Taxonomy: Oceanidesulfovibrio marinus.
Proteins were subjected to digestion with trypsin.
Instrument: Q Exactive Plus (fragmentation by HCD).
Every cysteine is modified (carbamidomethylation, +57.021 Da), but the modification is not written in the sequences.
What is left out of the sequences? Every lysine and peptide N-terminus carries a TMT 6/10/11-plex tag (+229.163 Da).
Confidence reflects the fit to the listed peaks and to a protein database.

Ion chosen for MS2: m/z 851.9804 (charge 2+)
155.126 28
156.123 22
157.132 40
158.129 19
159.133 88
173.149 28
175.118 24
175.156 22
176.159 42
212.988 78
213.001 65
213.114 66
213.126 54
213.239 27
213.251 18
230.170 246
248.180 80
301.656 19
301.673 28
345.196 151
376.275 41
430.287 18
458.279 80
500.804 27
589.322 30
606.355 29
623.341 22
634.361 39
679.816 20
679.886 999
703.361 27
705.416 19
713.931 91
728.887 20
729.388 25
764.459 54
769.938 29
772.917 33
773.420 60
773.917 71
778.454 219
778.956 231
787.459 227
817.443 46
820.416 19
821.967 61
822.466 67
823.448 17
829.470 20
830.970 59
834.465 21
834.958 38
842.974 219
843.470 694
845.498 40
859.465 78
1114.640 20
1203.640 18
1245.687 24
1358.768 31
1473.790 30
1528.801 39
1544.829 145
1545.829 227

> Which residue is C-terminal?
E, that is, glutamate.

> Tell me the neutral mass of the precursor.
The value is 1701.946 Da, the product of (m/z − 1.00728) and 2.

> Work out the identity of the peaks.
intact tag = 230.170, b1 = 345.196, a2 = 430.287, b2 = 458.279, y6++ = 500.804, b3 = 589.322, y8++ = 623.341, y3 = 634.361, y9++ = 679.886, b4 = 703.361, b8-NH3++ = 705.416, b8++ = 713.931, b9-NH3++ = 769.938, b9++ = 778.454, b9++ isotope = 778.956, p-H2O++ = 842.974, p-NH3++ = 843.470, b5 = 859.465, y7 = 1114.640, y8 = 1245.687, y9 = 1358.768

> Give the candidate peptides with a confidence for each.
DLMNRPLKEE, confident, 99%

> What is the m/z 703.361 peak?
The peak at m/z 703.361 belongs to b4, i.e. the first 4 residues (DLMN), charge 1+.

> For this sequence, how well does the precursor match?
m/z (calc) = 851.9817; error = -1.6 ppm.